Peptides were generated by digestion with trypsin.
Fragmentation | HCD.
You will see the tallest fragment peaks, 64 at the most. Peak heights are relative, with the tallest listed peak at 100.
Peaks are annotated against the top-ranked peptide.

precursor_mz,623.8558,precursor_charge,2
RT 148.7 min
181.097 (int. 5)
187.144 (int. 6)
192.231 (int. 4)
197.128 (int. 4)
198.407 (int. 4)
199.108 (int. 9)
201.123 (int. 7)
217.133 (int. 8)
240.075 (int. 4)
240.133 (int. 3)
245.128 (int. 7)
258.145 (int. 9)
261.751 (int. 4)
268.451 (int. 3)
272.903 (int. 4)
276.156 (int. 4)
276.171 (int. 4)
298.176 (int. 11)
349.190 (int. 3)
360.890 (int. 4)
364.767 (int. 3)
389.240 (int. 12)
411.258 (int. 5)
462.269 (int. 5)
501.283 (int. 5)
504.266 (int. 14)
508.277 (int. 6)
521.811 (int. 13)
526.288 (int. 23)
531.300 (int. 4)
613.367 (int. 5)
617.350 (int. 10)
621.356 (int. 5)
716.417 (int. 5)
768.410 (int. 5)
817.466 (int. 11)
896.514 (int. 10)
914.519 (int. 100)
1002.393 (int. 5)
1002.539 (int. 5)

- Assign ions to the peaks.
  181.097: int(PT-H2O)
199.108: int(PT)
201.123: int(TV)
258.145: y2-H2O
276.156: y2
276.171: int(FK)
298.176: int(PTV)
389.240: y3
411.258: int(PTVI)
504.266: y4
521.811: y9++
526.288: int(PTVID)
617.350: y5
716.417: y6
817.466: y7
896.514: y8-H2O
914.519: y8

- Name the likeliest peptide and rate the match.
    GFKPTVIDLEK | 99%

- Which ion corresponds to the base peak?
  The ion at m/z 914.519 is y8, corresponding to the last 8 residues (PTVIDLEK), charge 1+.

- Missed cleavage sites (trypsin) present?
  Count: 0.

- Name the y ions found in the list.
  y2, y3, y4, y5, y6, y7, y8 and y9.

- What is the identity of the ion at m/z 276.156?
  The peak at m/z 276.156 belongs to y2, i.e. the last 2 residues (EK), charge 1+.